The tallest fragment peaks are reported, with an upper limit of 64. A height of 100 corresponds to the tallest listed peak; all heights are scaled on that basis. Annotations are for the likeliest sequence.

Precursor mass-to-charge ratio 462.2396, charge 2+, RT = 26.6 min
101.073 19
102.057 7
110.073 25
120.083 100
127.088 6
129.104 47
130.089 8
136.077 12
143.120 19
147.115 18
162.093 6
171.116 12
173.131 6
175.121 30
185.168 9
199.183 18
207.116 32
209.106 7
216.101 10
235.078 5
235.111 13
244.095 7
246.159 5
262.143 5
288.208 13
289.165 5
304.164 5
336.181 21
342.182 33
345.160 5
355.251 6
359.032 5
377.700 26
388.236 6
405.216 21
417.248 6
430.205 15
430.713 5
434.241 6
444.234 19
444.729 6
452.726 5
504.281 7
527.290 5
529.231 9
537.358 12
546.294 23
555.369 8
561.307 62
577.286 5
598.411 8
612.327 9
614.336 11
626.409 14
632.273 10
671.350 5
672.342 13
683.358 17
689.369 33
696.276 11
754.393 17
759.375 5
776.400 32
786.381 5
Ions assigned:
* 175.121 = y1 +R
* 304.164 = y2 +E
* 405.216 = y3 +T
* 504.281 = y4 +V
* 561.307 = y5 +G
* 689.369 = y6 +Q
* 776.400 = y7 +S
* 235.111 = b2 +FS
* 671.350 = y6-H2O
* 672.342 = y6-NH3
* 336.181 = y6-H2O 2+
* 759.375 = y7-NH3
* 345.160 = b3-H2O
* 207.116 = a2
* 216.101 = internal-SQ
* 101.073 = imm Q
* 102.057 = imm E
* 120.083 = imm F
Possible sequences: {"FSQGVTER": 0.99}
Mods: none
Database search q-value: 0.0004
Taxon: Carnobacterium divergens
Measured neutral mass: 922.465 Da
Another precursor seems to contribute: GLAHEEIR, 2+, precursor 462.76. Ions: b2 171.116, y2 288.208, y3 417.248, y4 546.294, y5 683.358, y6 754.393

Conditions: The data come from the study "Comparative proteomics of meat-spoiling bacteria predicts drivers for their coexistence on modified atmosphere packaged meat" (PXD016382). The sample: material: bacterial cells; medium: meat simulation medium; time: exponential growth phase. The protease used was trypsin. Instrument = Q Exactive HF-X; fragmentation = HCD.